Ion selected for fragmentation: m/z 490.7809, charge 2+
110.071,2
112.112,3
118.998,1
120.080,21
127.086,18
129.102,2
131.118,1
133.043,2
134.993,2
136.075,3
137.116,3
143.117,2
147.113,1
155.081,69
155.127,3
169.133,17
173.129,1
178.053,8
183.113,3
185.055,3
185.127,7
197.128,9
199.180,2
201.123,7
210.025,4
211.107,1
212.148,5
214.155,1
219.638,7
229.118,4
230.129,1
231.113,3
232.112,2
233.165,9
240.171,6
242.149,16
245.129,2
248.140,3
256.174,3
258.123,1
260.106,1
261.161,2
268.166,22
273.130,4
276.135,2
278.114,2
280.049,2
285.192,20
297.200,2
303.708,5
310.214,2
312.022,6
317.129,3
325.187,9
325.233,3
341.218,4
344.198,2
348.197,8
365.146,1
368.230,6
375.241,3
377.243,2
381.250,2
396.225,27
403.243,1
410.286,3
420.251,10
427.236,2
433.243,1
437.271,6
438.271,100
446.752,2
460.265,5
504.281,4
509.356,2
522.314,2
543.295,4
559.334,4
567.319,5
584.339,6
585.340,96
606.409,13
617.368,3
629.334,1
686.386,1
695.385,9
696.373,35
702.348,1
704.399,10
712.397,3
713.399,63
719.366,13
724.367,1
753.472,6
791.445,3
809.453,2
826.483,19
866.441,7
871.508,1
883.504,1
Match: GPPPPPR[Label:13C(6)15N(4)]SR[Label:13C(6)15N(4)] (medium)
Ions assigned: 185.127 (y1); 438.271 (y3); 268.166 (y4^2+); 826.483 (y7); 155.081 (b2); 543.295 (b6); 712.397 (y6-NH3); 809.453 (y7-NH3); 127.086 (a2)

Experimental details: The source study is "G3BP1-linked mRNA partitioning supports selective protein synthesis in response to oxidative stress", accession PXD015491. The biological material was derived from Homo sapiens. Recorded for this sample: strain: PC-3; material: cells; extract: streptavidin pull-down of APEX-biotinylated proteins; silac mix: light empty-vector APEX control and heavy APEX-G3BP1. Proteins were cut into peptides with trypsin. Instrument: Orbitrap Fusion Lumos, HCD.